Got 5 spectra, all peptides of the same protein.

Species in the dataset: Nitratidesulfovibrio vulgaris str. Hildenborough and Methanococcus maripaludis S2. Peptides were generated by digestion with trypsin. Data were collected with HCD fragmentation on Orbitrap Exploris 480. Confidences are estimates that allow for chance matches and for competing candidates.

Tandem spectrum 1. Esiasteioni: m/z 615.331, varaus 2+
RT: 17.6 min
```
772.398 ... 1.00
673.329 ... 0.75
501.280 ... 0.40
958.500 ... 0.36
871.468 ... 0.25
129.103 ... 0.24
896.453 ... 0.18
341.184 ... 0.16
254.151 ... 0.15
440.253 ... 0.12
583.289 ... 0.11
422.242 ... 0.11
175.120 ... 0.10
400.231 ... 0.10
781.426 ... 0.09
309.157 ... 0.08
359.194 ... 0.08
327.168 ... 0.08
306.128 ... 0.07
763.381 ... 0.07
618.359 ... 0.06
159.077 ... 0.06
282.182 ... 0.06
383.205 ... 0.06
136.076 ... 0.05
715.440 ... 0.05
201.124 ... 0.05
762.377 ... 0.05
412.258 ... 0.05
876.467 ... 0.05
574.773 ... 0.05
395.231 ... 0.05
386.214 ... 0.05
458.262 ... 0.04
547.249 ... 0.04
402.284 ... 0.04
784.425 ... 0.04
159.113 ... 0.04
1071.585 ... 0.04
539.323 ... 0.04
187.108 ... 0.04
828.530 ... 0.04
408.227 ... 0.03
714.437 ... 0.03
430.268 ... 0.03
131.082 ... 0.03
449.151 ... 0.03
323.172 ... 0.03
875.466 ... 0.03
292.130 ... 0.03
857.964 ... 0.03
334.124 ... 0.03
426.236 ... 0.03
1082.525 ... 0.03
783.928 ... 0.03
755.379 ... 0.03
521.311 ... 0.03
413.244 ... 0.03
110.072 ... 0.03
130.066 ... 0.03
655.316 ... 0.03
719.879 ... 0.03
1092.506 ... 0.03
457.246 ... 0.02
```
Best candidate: GTLSVVGDTPQR [near certain, 99%]
Fragment annotation:
```
772.398 ... 1.00 y7+
673.329 ... 0.75 y6+
501.280 ... 0.40 y4+
958.500 ... 0.36 y9+
871.468 ... 0.25 y8+
129.103 ... 0.24 ?
896.453 ... 0.18 ?
341.184 ... 0.16 b4-H2O+
254.151 ... 0.15 b3-H2O+
440.253 ... 0.12 b5-H2O+
583.289 ... 0.11 ?
422.242 ... 0.11 ?
175.120 ... 0.10 y1+
400.231 ... 0.10 y3+
781.426 ... 0.09 ?
309.157 ... 0.08 int(TPQ-H2O)
359.194 ... 0.08 b4+
327.168 ... 0.08 int(TPQ)
306.128 ... 0.07 ?
763.381 ... 0.07 ?
618.359 ... 0.06 ?
159.077 ... 0.06 b2+
282.182 ... 0.06 ?
383.205 ... 0.06 y3-NH3+
136.076 ... 0.05 ?
715.440 ... 0.05 ?
201.124 ... 0.05 int(LS)
762.377 ... 0.05 ?
412.258 ... 0.05 ?
876.467 ... 0.05 ?
574.773 ... 0.05 ?
395.231 ... 0.05 ?
386.214 ... 0.05 ?
458.262 ... 0.04 b5+
547.249 ... 0.04 ?
402.284 ... 0.04 ?
784.425 ... 0.04 ?
159.113 ... 0.04 int(SV-CO)
1071.585 ... 0.04 y10+
539.323 ... 0.04 b6-H2O+
187.108 ... 0.04 int(SV)
828.530 ... 0.04 ?
408.227 ... 0.03 ?
714.437 ... 0.03 ?
430.268 ... 0.03 a5+
131.082 ... 0.03 a2+
449.151 ... 0.03 ?
323.172 ... 0.03 ?
875.466 ... 0.03 ?
292.130 ... 0.03 ?
857.964 ... 0.03 ?
334.124 ... 0.03 ?
426.236 ... 0.03 ?
1082.525 ... 0.03 ?
783.928 ... 0.03 ?
755.379 ... 0.03 ?
521.311 ... 0.03 ?
413.244 ... 0.03 ?
110.072 ... 0.03 ?
130.066 ... 0.03 ?
655.316 ... 0.03 y6-H2O+
719.879 ... 0.03 ?
1092.506 ... 0.03 ?
457.246 ... 0.02 ?
```
Likely co-fragmented peptide: M(+15.99)WDYTDKVR (2+, m/z 615.29): b2+ 334.12, y3+ 402.28, b3+ 449.15, y5+ 618.36, y6+ 781.43, y7+ 896.45, y8+ 1082.53

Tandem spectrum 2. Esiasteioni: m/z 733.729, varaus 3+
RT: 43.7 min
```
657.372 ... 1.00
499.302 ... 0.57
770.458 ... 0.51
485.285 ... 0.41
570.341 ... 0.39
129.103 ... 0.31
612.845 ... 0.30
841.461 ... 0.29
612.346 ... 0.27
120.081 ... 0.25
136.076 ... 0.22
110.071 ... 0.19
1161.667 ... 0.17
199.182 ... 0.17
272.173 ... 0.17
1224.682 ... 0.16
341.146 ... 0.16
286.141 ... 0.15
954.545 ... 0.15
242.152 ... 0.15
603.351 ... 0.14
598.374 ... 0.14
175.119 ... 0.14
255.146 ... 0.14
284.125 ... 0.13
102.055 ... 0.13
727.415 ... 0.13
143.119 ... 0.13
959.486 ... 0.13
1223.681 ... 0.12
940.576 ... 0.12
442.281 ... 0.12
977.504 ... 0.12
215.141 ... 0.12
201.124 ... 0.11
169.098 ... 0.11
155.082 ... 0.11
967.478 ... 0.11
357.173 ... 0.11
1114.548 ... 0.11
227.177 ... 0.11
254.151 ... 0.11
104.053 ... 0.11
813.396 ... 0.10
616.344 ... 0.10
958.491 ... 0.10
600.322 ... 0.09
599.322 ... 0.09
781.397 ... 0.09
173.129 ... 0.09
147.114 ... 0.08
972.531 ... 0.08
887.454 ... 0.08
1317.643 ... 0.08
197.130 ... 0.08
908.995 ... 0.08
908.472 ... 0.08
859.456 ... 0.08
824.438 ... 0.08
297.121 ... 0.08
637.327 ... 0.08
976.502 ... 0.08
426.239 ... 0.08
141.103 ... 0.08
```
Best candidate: AAVFNLMGTAPGEGLLSAGGLPR [near certain, 99%]
Fragment annotation:
```
657.372 ... 1.00 y7+
499.302 ... 0.57 y5+
770.458 ... 0.51 y8+
485.285 ... 0.41 ?
570.341 ... 0.39 y6+
129.103 ... 0.31 ?
612.845 ... 0.30 y13++ iso1
841.461 ... 0.29 ?
612.346 ... 0.27 y13++
120.081 ... 0.25 imm(F)
136.076 ... 0.22 ?
110.071 ... 0.19 ?
1161.667 ... 0.17 ?
199.182 ... 0.17 int(LL-CO)
272.173 ... 0.17 y2+
1224.682 ... 0.16 y13+ iso1
341.146 ... 0.16 int(PGEG)
286.141 ... 0.15 ?
954.545 ... 0.15 ?
242.152 ... 0.15 b3+
603.351 ... 0.14 ?
598.374 ... 0.14 ?
175.119 ... 0.14 y1+
255.146 ... 0.14 y2-NH3+
284.125 ... 0.13 int(PGE)
102.055 ... 0.13 imm(E)
727.415 ... 0.13 ?
143.119 ... 0.13 ?
959.486 ... 0.13 ?
1223.681 ... 0.12 y13+
940.576 ... 0.12 ?
442.281 ... 0.12 y4+
977.504 ... 0.12 ?
215.141 ... 0.12 ?
201.124 ... 0.11 int(LS)
169.098 ... 0.11 int(AP)
155.082 ... 0.11 int(PG)
967.478 ... 0.11 ?
357.173 ... 0.11 ?
1114.548 ... 0.11 ?
227.177 ... 0.11 int(LL)
254.151 ... 0.11 ?
104.053 ... 0.11 imm(M)
813.396 ... 0.10 ?
616.344 ... 0.10 b6+
958.491 ... 0.10 b10-H2O+
600.322 ... 0.09 ?
599.322 ... 0.09 b6-NH3+
781.397 ... 0.09 ?
173.129 ... 0.09 int(LS-CO)
147.114 ... 0.08 ?
972.531 ... 0.08 ?
887.454 ... 0.08 b9-H2O+
1317.643 ... 0.08 ?
197.130 ... 0.08 ?
908.995 ... 0.08 ?
908.472 ... 0.08 ?
859.456 ... 0.08 ?
824.438 ... 0.08 ?
297.121 ... 0.08 ?
637.327 ... 0.08 ?
976.502 ... 0.08 b10+
426.239 ... 0.08 ?
141.103 ... 0.08 int(AP-CO)
```
Likely co-fragmented peptide: EQGALDKFEEVLNEIPNVR (3+, m/z 734.05): y4+ 485.29, y5+ 598.37, y6+ 727.42, y7+ 841.46, y8+ 954.55

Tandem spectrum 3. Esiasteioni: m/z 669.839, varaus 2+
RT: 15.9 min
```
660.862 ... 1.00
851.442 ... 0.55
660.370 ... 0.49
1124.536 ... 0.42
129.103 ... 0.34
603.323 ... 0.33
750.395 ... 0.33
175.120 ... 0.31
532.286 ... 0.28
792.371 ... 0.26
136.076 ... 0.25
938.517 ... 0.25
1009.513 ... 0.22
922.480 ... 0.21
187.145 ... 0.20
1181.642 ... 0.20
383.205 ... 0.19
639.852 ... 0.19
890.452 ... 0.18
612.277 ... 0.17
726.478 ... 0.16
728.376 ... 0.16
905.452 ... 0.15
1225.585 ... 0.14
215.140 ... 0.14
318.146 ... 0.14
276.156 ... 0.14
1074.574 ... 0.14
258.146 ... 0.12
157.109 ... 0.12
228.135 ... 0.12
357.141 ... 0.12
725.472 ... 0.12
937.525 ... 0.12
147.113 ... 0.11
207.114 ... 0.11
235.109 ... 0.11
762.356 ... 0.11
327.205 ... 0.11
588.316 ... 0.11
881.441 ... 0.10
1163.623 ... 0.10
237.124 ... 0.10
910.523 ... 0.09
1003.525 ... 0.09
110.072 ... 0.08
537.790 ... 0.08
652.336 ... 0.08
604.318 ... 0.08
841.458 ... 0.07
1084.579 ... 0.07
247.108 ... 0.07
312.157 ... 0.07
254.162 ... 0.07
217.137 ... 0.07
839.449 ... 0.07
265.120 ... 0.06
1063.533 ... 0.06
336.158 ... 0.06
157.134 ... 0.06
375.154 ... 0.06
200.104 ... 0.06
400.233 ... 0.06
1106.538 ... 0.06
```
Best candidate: ITDSATFAGTAQR [near certain, 99%]
Fragment annotation:
```
660.862 ... 1.00 ?
851.442 ... 0.55 y8+
660.370 ... 0.49 ?
1124.536 ... 0.42 y11+
129.103 ... 0.34 ?
603.323 ... 0.33 y6+
750.395 ... 0.33 y7+
175.120 ... 0.31 y1+
532.286 ... 0.28 y5+
792.371 ... 0.26 ?
136.076 ... 0.25 ?
938.517 ... 0.25 ?
1009.513 ... 0.22 y10+
922.480 ... 0.21 y9+
187.145 ... 0.20 a2+
1181.642 ... 0.20 ?
383.205 ... 0.19 ?
639.852 ... 0.19 ?
890.452 ... 0.18 ?
612.277 ... 0.17 ?
726.478 ... 0.16 ?
728.376 ... 0.16 ?
905.452 ... 0.15 y9-NH3+
1225.585 ... 0.14 y12+
215.140 ... 0.14 b2+
318.146 ... 0.14 ?
276.156 ... 0.14 ?
1074.574 ... 0.14 ?
258.146 ... 0.12 ?
157.109 ... 0.12 y1-H2O+
228.135 ... 0.12 ?
357.141 ... 0.12 ?
725.472 ... 0.12 ?
937.525 ... 0.12 ?
147.113 ... 0.11 ?
207.114 ... 0.11 ?
235.109 ... 0.11 ?
762.356 ... 0.11 ?
327.205 ... 0.11 ?
588.316 ... 0.11 ?
881.441 ... 0.10 ?
1163.623 ... 0.10 ?
237.124 ... 0.10 ?
910.523 ... 0.09 ?
1003.525 ... 0.09 ?
110.072 ... 0.08 ?
537.790 ... 0.08 ?
652.336 ... 0.08 ?
604.318 ... 0.08 ?
841.458 ... 0.07 ?
1084.579 ... 0.07 ?
247.108 ... 0.07 ?
312.157 ... 0.07 b3-H2O+
254.162 ... 0.07 ?
217.137 ... 0.07 ?
839.449 ... 0.07 ?
265.120 ... 0.06 ?
1063.533 ... 0.06 ?
336.158 ... 0.06 ?
157.134 ... 0.06 ?
375.154 ... 0.06 int(TDSA)
200.104 ... 0.06 ?
400.233 ... 0.06 ?
1106.538 ... 0.06 ?
```
Likely co-fragmented peptide: YTALKEELDEK (2+, m/z 669.84): y1+ 147.11, b2+ 265.12, y2+ 276.16, b3+ 336.16, y6+ 762.36, y7+ 890.45, b9+ 1063.53, y9+ 1074.57

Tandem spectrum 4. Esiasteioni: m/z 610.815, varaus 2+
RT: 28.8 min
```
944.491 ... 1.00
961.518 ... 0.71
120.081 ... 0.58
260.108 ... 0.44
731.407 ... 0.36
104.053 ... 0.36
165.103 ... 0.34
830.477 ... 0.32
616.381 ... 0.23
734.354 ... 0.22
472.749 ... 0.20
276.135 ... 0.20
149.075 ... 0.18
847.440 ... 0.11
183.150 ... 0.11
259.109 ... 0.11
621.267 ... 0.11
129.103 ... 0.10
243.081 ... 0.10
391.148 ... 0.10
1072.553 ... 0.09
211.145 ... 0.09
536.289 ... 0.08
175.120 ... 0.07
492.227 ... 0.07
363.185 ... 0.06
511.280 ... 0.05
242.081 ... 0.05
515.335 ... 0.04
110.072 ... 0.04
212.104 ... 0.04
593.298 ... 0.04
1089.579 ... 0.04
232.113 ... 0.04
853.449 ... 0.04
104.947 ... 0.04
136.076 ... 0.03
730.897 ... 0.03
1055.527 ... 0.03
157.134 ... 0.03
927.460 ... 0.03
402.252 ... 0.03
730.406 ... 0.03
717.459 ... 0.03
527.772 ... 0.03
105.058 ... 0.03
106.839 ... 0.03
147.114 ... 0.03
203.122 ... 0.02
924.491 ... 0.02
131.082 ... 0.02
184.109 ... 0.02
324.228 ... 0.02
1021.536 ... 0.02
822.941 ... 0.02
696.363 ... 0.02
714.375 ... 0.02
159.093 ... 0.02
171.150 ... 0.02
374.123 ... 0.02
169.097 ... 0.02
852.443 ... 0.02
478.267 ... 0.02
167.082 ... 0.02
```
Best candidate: MQMVDTLNLR [near certain, 99%]
Fragment annotation:
```
944.491 ... 1.00 y8-NH3+
961.518 ... 0.71 y8+
120.081 ... 0.58 ?
260.108 ... 0.44 b2+
731.407 ... 0.36 y6+
104.053 ... 0.36 imm(M)
165.103 ... 0.34 ?
830.477 ... 0.32 y7+
616.381 ... 0.23 y5+
734.354 ... 0.22 ?
472.749 ... 0.20 y8-NH3++
276.135 ... 0.20 ?
149.075 ... 0.18 ?
847.440 ... 0.11 ?
183.150 ... 0.11 ?
259.109 ... 0.11 ?
621.267 ... 0.11 ?
129.103 ... 0.10 ?
243.081 ... 0.10 b2-NH3+
391.148 ... 0.10 b3+
1072.553 ... 0.09 y9-NH3+
211.145 ... 0.09 ?
536.289 ... 0.08 y9-H2O++
175.120 ... 0.07 y1+
492.227 ... 0.07 ?
363.185 ... 0.06 ?
511.280 ... 0.05 ?
242.081 ... 0.05 ?
515.335 ... 0.04 y4+
110.072 ... 0.04 ?
212.104 ... 0.04 ?
593.298 ... 0.04 ?
1089.579 ... 0.04 y9+
232.113 ... 0.04 a2+
853.449 ... 0.04 ?
104.947 ... 0.04 ?
136.076 ... 0.03 ?
730.897 ... 0.03 ?
1055.527 ... 0.03 ?
157.134 ... 0.03 ?
927.460 ... 0.03 ?
402.252 ... 0.03 y3+
730.406 ... 0.03 ?
717.459 ... 0.03 ?
527.772 ... 0.03 ?
105.058 ... 0.03 imm(M) iso1
106.839 ... 0.03 ?
147.114 ... 0.03 ?
203.122 ... 0.02 ?
924.491 ... 0.02 ?
131.082 ... 0.02 ?
184.109 ... 0.02 ?
324.228 ... 0.02 ?
1021.536 ... 0.02 ?
822.941 ... 0.02 ?
696.363 ... 0.02 ?
714.375 ... 0.02 ?
159.093 ... 0.02 ?
171.150 ... 0.02 ?
374.123 ... 0.02 b3-NH3+
169.097 ... 0.02 ?
852.443 ... 0.02 ?
478.267 ... 0.02 ?
167.082 ... 0.02 ?
```

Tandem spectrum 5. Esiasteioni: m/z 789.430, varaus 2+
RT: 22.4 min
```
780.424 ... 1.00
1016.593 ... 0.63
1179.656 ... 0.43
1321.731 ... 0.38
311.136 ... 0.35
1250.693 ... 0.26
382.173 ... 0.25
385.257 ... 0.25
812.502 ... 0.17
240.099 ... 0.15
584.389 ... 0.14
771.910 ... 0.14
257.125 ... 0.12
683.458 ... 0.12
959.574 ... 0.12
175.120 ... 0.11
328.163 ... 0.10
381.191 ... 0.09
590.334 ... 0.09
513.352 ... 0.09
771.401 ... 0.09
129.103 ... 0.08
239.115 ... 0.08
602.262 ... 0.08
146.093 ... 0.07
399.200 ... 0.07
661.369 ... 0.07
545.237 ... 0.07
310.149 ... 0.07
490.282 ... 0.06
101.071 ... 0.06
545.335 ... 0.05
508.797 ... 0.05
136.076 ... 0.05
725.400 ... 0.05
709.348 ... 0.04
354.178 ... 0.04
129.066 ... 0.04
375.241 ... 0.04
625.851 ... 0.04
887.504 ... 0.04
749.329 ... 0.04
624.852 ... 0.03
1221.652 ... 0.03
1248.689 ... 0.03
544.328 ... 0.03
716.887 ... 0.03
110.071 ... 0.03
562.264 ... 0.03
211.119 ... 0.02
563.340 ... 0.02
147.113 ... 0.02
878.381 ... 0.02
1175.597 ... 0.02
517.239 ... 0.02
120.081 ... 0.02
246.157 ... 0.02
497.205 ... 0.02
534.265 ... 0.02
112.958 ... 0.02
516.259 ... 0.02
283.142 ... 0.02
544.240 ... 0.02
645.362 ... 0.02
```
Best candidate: QQAAYGFEVAKPIR [near certain, 99%]
Fragment annotation:
```
780.424 ... 1.00 precursor-H2O++
1016.593 ... 0.63 y9+
1179.656 ... 0.43 y10+
1321.731 ... 0.38 y12+
311.136 ... 0.35 b3-NH3+
1250.693 ... 0.26 y11+
382.173 ... 0.25 b4-NH3+
385.257 ... 0.25 y3+
812.502 ... 0.17 y7+
240.099 ... 0.15 b2-NH3+
584.389 ... 0.14 y5+
771.910 ... 0.14 ?
257.125 ... 0.12 b2+
683.458 ... 0.12 y6+
959.574 ... 0.12 y8+
175.120 ... 0.11 y1+
328.163 ... 0.10 b3+
381.191 ... 0.09 b4-H2O+
590.334 ... 0.09 y10++
513.352 ... 0.09 y4+
771.401 ... 0.09 ?
129.103 ... 0.08 ?
239.115 ... 0.08 b2-H2O+
602.262 ... 0.08 b6-NH3+
146.093 ... 0.07 ?
399.200 ... 0.07 b4+
661.369 ... 0.07 y12++
545.237 ... 0.07 b5-NH3+
310.149 ... 0.07 b3-H2O+
490.282 ... 0.06 ?
101.071 ... 0.06 a1+
545.335 ... 0.05 ?
508.797 ... 0.05 y9++
136.076 ... 0.05 imm(Y)
725.400 ... 0.05 y13++
709.348 ... 0.04 ?
354.178 ... 0.04 ?
129.066 ... 0.04 ?
375.241 ... 0.04 ?
625.851 ... 0.04 y11++
887.504 ... 0.04 ?
749.329 ... 0.04 b7-NH3+
624.852 ... 0.03 ?
1221.652 ... 0.03 ?
1248.689 ... 0.03 ?
544.328 ... 0.03 ?
716.887 ... 0.03 y13-NH3++
110.071 ... 0.03 ?
562.264 ... 0.03 b5+
211.119 ... 0.02 ?
563.340 ... 0.02 ?
147.113 ... 0.02 ?
878.381 ... 0.02 ?
1175.597 ... 0.02 b11-H2O+
517.239 ... 0.02 ?
120.081 ... 0.02 imm(F)
246.157 ... 0.02 ?
497.205 ... 0.02 int(YGFE)
534.265 ... 0.02 a5+
112.958 ... 0.02 ?
516.259 ... 0.02 ?
283.142 ... 0.02 ?
544.240 ... 0.02 ?
645.362 ... 0.02 ?
```

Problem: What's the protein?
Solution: Uncharacterized protein (Dvul_0947, A0A0H3A7F6, Nitratidesulfovibrio vulgaris).

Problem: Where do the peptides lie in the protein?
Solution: QQAAYGFEVAKPIR (126-139), GTLSVVGDTPQR (140-151), MQMVDTLNLR (154-163), AAVFNLMGTAPGEGLLSAGGLPR (174-196), ITDSATFAGTAQR (368-380).

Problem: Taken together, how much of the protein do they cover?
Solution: 17% (72 of 419 residues).